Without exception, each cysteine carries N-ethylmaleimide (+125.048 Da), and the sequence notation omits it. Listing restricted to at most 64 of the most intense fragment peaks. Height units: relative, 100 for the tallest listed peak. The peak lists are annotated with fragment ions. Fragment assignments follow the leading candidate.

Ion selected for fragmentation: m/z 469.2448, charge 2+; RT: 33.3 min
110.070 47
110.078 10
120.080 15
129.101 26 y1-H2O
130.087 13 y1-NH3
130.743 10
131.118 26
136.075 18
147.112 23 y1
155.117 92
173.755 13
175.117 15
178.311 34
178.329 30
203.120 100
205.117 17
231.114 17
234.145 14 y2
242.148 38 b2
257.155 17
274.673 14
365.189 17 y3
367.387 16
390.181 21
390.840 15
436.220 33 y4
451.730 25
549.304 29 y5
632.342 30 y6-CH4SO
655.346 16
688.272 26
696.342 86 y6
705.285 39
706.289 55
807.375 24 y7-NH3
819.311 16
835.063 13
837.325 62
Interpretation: LQM[Oxidation]LAMSK
Confidence: 99%
Modified residues: oxidation on M3
Elemental formula: C39H72N10O12S2
Calculated monoisotopic mass: 936.4773 Da
Precursor error: -2.4 ppm
Backbone bonds with an ion: 6 of 7

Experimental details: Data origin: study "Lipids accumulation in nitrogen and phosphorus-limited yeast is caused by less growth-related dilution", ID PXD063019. Organisms in this study: Yarrowia lipolytica and Rhodotorula toruloides. Conditions of this sample: strain: IFO0880; material: cells; method: label-free data-dependent acquisition, Orbitrap Fusion Lumos. Enzyme used for proteolysis: trypsin. Spectra were acquired by HCD fragmentation.